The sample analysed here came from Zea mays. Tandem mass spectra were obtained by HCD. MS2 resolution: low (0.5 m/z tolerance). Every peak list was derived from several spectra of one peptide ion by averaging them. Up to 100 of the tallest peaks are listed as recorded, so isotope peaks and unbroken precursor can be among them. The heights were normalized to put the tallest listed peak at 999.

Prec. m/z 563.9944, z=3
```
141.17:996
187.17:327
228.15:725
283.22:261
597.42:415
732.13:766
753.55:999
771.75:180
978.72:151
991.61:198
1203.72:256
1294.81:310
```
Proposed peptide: INPAIWELSGHLVLK 60%
Ions assigned: 753.55 y7; 732.13 y13^2+; 228.15 b2; 1294.81 y11; 978.72 y9-NH3